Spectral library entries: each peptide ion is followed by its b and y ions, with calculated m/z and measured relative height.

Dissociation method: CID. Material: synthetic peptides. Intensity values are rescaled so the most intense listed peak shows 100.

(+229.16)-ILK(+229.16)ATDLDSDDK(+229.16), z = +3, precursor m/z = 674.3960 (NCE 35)
343.254 5 b1
376.276 23 y1
407.302 6 b3++
442.820 4 b4++
456.338 2 b2
491.303 16 y2
493.344 6 b5++
550.858 100 b6++
606.330 4 y3
607.400 11 b7++
664.913 53 b8++
693.362 24 y4
708.429 3 b9++
765.943 20 b10++
783.425 3 y10++
808.389 5 y5
823.456 24 b11++
839.967 10 y11++
921.473 28 y6
1036.500 4 y7
1137.547 2 y8
1208.584 2 y9

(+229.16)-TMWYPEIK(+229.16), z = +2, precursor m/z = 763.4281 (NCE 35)
331.218 12 b1
376.276 16 y1
462.258 23 b2
489.360 24 y2
618.402 4 y3
648.338 46 b3
715.455 100 y4
811.401 53 b4
878.518 38 y5
908.454 1 b5
1037.496 17 b6
1064.598 20 y6
1150.580 8 b7
1195.638 11 y7

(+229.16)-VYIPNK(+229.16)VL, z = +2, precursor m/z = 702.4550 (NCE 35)
231.170 2 y2
329.239 23 b1
492.302 42 b2
587.373 32 b6++
588.428 9 y3
605.386 63 b3
636.908 65 b7++
799.524 100 y5
816.482 2 b5
912.608 16 y6
1075.671 34 y7

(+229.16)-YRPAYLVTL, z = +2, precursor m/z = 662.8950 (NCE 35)
233.150 10 y2
332.218 2 y3
393.234 2 b1
440.748 9 b5++
445.302 1 y4
497.290 44 b6++
546.824 100 b7++
549.335 11 b2
597.348 93 b8++
608.365 32 y5
646.387 2 b3
717.424 1 b4
776.455 2 y7
880.488 6 b5
932.556 2 y8
993.572 20 b6
1092.640 29 b7
1193.688 2 b8

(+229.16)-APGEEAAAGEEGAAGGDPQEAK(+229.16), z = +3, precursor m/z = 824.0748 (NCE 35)
301.207 9 b1
376.276 17 y1
401.237 21 y5++
447.313 17 y2
458.750 1 y6++
515.772 8 y8++
551.291 12 y9++
576.355 10 y3
584.324 5 b4
586.809 5 y10++
615.320 9 y11++
679.841 3 y12++
704.414 3 y4
713.367 6 b5
744.362 9 y13++
772.873 5 y14++
784.404 13 b6
801.467 55 y5
808.392 3 y15++
843.910 1 y16++
855.441 30 b7
916.494 38 y6
926.478 53 b8
973.515 64 y7
983.500 9 b9
1030.537 100 y8
1085.509 1 y21++
1101.574 17 y9
1112.542 14 b10
1172.611 3 y10
1229.632 4 y11
1241.585 8 b11
1298.606 3 b12
1369.643 10 b13
1440.680 5 b14
1669.750 10 b17

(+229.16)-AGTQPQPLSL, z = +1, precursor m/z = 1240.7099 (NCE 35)
358.229 2 b2
429.271 8 y4
459.276 11 b3
587.335 81 b4
654.382 16 y6
684.388 4 b5
782.441 1 y7
812.446 100 b6
909.499 4 b7
940.510 3 y9
1022.583 52 b8
1109.615 47 b9

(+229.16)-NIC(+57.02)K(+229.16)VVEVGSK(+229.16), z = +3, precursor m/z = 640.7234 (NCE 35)
344.213 13 b1
376.276 9 y1
457.297 8 b2
463.308 12 y2
473.792 12 y7++
487.797 29 b4++
520.329 57 y3
537.331 89 b5++
586.865 100 b6++
617.328 6 b3
619.398 64 y4
651.386 96 b7++
652.421 18 y8++
700.920 59 b8++
729.431 24 b9++
732.436 28 y9++
748.440 40 y5
772.947 14 b10++
788.978 24 y10++
847.509 35 y6
946.577 6 y7
1073.654 3 b5
1172.723 3 b6
1301.765 3 b7
1400.834 1 b8

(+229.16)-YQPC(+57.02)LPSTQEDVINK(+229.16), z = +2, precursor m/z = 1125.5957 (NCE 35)
376.276 9 y1
393.234 24 b1
490.319 20 y2
521.292 74 b2
603.403 21 y3
618.345 2 b3
680.370 1 y10++
702.471 47 y4
736.912 2 y11++
778.376 35 b4
817.498 16 y5
865.453 7 y13++
891.460 68 b5
929.483 2 y14++
946.541 10 y6
988.512 2 b6
1074.599 6 y7
1075.544 8 b7
1175.647 8 y8
1176.592 8 b8
1262.679 4 y9
1304.651 4 b9
1359.732 100 y10
1433.693 6 b10
1472.816 9 y11
1548.720 30 b11
1632.846 3 y12
1647.789 7 b12
1729.899 61 y13
1760.873 9 b13
1857.958 4 y14
1874.916 6 b14

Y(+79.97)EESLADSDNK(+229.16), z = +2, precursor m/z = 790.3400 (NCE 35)
373.080 14 b2
376.276 25 y1
404.206 1 y5++
490.319 12 y2
496.267 2 y7++
502.122 7 b3
539.783 2 y8++
589.154 8 b4
604.304 17 y9++
605.346 16 y3
668.825 3 y10++
692.378 35 y4
702.238 28 b5
773.275 100 b6
807.405 50 y5
878.442 78 y6
888.302 13 b7
975.334 6 b8
991.526 12 y7
1078.558 16 y8
1090.361 4 b9
1204.404 5 b10
1207.600 2 y9

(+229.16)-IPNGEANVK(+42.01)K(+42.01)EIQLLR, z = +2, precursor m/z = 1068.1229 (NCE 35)
343.254 18 b1
401.287 2 y3
529.346 6 y4
554.350 2 b3
611.371 1 b4
642.430 11 y5
682.890 3 b10++
740.414 8 b5
747.412 1 b11++
771.472 12 y6
811.451 4 b6
896.999 16 y15++
924.525 3 b14++
925.494 8 b7
941.578 17 y7
1024.562 8 b8
1111.683 29 y8
1194.668 10 b9
1210.752 10 y9
1324.795 14 y10
1364.774 5 b10
1395.832 20 y11
1493.816 6 b11
1524.874 3 y12
1581.896 8 y13
1606.900 4 b12
1695.939 3 y14
1734.959 2 b13
1792.992 100 y15
1848.043 1 b14
1961.127 3 b15

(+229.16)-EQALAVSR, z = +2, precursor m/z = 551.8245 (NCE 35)
175.119 18 y1
262.151 6 y2
359.213 37 b1
361.219 6 y3
432.257 13 y4
487.271 26 b2
545.341 17 y5
558.308 32 b3
616.378 22 y6
671.393 53 b4
742.430 100 b5
744.436 55 y7
841.498 70 b6
928.530 42 b7

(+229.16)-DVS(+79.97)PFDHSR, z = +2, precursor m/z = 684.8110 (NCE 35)
262.151 2 y2
345.197 15 b1
399.210 69 y3
444.266 6 b2
463.182 1 y7++
512.716 5 y8++
514.237 31 y4
554.239 1 b7++
597.755 3 b8++
611.264 5 b3
661.305 5 y5
758.358 100 y6
855.385 6 b5
925.356 2 y7
970.412 43 b6
1024.425 7 y8
1107.471 2 b7
1194.503 1 b8